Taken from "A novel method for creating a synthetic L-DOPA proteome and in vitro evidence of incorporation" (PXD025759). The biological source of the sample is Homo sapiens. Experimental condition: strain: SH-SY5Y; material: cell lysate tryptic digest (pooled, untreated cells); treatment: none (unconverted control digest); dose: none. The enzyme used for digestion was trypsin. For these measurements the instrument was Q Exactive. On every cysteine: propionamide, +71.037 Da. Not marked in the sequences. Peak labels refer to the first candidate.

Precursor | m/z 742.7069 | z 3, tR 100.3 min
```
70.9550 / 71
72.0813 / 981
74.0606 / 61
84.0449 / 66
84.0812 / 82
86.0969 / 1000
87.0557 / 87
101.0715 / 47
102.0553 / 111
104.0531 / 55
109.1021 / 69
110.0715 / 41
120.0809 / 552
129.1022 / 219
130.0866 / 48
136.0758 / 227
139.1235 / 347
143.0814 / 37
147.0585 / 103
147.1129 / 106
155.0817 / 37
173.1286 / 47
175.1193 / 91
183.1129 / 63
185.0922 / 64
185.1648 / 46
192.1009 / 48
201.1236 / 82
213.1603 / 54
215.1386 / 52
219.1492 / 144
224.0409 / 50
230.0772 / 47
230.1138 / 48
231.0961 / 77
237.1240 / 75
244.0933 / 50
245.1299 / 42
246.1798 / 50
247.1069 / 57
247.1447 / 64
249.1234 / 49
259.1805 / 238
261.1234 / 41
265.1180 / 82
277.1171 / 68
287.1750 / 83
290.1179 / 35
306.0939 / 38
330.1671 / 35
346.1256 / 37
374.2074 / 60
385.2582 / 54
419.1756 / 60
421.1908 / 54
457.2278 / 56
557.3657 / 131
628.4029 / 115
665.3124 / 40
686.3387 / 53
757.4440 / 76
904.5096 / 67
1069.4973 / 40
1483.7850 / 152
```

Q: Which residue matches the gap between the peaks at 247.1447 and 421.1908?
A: Here the gap is 174.0461, a match for cysteine (C) with propionamide with its residue mass of 174.0463.

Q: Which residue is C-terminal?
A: Lysine, symbol K.

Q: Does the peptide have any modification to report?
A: No, none to report.

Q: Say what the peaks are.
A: [(147.11, "y1+ +K"), (74.06, "y1++"), (246.18, "y2+ +V"), (557.37, "y5+ +PTI"), (628.40, "y6+ +A"), (757.44, "y7+ +E"), (904.51, "y8+ +F"), (247.14, "b2+ +FV"), (421.19, "b3+ +C"), (665.31, "b5+ +ML"), (129.10, "y1-H2O+"), (130.09, "y1-NH3+"), (219.15, "a2+"), (173.13, "int. VT-CO"), (183.11, "int. VT-H2O"), (185.16, "int. LV-CO"), (201.12, "int. VT"), (213.16, "int. LV"), (215.14, "int. TI"), (230.08, "int. DN"), (231.10, "int. TE"), (245.13, "int. ML"), (249.12, "int. FE-CO"), (277.12, "int. FE"), (306.09, "int. CM"), (330.17, "int. VTE"), (346.13, "int. TED"), (419.18, "int. CML"), (72.08, "immonium V"), (84.04, "immonium E-H2O"), (84.08, "immonium K-NH3"), (86.10, "immonium L/I"), (87.06, "immonium N"), (102.06, "immonium E"), (104.05, "immonium M"), (120.08, "immonium F")]

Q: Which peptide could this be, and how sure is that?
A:
* FVCMLVTEDNVFEAPTIVK	90%

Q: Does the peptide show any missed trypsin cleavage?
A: Missed sites: 0.

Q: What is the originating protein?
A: CD166 antigen (ALCAM, Q13740), residues 111 to 129.

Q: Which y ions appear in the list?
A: y1, y2, y5, y6, y7 and y8.

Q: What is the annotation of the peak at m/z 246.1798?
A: The peak at m/z 246.1798 comes from y2+, that is, the last 2 residues (VK), charge 1+.